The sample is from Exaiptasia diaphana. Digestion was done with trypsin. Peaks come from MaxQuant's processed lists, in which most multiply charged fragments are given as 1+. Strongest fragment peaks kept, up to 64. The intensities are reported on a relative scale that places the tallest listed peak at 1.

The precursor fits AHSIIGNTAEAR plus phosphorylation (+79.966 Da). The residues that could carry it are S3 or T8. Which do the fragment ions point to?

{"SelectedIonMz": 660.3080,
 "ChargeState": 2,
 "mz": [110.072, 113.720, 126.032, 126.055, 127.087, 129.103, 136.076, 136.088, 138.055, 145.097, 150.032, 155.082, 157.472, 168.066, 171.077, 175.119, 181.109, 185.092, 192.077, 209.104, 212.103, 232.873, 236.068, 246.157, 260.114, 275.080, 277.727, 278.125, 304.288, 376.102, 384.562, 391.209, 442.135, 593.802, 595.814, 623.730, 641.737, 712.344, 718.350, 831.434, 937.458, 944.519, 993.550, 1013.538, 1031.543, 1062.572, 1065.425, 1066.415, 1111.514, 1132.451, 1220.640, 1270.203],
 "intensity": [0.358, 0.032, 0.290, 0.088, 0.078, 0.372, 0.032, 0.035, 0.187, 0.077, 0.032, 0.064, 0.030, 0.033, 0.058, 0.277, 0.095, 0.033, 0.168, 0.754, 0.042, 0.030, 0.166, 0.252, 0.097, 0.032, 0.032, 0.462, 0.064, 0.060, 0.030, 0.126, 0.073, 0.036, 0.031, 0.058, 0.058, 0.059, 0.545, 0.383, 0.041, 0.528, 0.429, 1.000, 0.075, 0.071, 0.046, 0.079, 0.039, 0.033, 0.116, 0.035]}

The answer is S3, corresponding to AHS(+79.97)IIGNTAEAR. What is seen for y7 at 718.350, y8 at 831.434 and y9 at 944.519 fits S3 and does not fit T8.

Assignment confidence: 0.99
Explained peaks:
110.072 → immonium H
175.119 → y1
181.109 → a2
209.104 → b2
246.157 → y2
278.125 → b3-H3PO4
376.102 → b3
391.209 → b4-H3PO4
718.350 → y7
831.434 → y8
944.519 → y9
1013.538 → y10-H3PO4
1111.514 → y10